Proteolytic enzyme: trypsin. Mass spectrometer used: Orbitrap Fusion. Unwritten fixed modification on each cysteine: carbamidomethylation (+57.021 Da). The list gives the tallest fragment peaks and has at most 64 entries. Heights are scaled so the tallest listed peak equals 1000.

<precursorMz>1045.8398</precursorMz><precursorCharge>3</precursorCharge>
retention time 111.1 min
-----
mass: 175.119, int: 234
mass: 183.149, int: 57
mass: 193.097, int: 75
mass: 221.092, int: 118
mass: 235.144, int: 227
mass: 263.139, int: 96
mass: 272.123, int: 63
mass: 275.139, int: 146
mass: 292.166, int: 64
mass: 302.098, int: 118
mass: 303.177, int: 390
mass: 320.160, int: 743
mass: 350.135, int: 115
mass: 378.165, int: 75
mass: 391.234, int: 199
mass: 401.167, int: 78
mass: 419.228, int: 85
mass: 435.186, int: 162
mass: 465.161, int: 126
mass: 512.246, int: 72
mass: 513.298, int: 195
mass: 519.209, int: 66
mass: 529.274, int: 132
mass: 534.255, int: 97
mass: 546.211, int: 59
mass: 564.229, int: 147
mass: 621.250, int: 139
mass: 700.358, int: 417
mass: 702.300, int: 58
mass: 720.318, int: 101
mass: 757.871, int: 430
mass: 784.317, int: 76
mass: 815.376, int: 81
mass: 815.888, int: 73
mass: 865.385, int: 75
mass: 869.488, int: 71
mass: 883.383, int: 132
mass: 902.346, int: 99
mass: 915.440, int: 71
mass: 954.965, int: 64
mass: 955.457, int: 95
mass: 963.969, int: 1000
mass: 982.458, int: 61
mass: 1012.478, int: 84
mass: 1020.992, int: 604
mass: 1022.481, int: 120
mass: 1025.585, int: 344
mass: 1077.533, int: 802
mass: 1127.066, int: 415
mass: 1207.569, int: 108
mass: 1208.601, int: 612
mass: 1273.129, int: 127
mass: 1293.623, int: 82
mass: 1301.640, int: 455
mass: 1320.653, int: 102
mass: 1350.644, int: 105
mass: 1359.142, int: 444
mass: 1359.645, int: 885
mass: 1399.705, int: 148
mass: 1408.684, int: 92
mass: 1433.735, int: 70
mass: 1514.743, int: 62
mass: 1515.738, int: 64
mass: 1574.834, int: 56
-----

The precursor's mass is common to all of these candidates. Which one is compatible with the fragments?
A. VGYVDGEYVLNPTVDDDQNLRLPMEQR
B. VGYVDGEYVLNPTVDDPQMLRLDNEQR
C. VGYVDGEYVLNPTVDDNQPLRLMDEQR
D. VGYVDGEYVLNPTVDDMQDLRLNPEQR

D, peptide VGYVDGEYVLNPTVDDMQDLRLNPEQR. b and y ions matched: 23 for A, 23 for B, 23 for C and 25 for D.

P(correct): 0.99
Assigned peaks:
- 963.969: y16^2+
- 1359.645: y23^2+ M+1
- 1077.533: y18^2+
- 320.160: b3
- 1208.601: y20^2+
- 1020.992: y17^2+
- 1301.640: y22^2+
- 1359.142: y23^2+
- 757.871: y12^2+
- 700.358: y11^2+
- 1127.066: y19^2+
- 303.177: y2
- 1025.585: y8
- 175.119: y1
- 235.144: int YV-28
- 391.234: a4
- 513.298: y8^2+
- 435.186: int GYVD
- 1399.705: y11
- 883.383: b8
- 529.274: y4
- 1273.129: y21^2+
- 465.161: int DGEY
- 221.092: int GY
- 302.098: int DGE
- 350.135: int GEY
- 720.318: b7
- 534.255: b5
- 263.139: int YV
- 955.457: y16-17^2+
- 1408.684: y24^2+
- 419.228: b4
- 1012.478: y17-17^2+
- 401.167: int VDGE
- 193.097: int GY-28
- 378.165: int YVD
- 512.246: y4-17
- 915.440: y15^2+
- 954.965: y16-18^2+
- 292.166: a3
- 1515.738: y12 M+1
- 272.123: int VDG
- 1514.743: y12
- 982.458: b9